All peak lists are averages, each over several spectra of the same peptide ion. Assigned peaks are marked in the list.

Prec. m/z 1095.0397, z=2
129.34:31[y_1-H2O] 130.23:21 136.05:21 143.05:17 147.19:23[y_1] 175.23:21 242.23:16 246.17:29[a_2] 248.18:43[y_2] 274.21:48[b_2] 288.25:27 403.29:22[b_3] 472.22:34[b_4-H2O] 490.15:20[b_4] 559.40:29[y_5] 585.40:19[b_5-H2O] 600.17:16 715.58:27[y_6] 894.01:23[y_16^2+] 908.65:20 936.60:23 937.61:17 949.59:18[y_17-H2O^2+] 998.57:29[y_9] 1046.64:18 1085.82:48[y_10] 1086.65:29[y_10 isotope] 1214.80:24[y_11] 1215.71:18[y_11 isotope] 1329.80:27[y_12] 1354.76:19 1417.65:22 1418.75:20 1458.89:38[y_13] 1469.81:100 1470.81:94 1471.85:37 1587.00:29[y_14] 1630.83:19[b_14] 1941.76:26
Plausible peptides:
#1 SWESLQEDESGLLRPVDTK (0.99)
Molecular formula: C94H149N25O35
Calculated monoisotopic mass: 2188.0648 Da
Matched intensity: 54%
Cleavages seen: 13 of 18
Residues the ladder does not order: S1-W2, G11-L13, P15-D17

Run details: The origin of the sample is Zea mays. Precursors were fragmented using HCD. Fragments were measured at unit resolution, so match them within 0.5 m/z.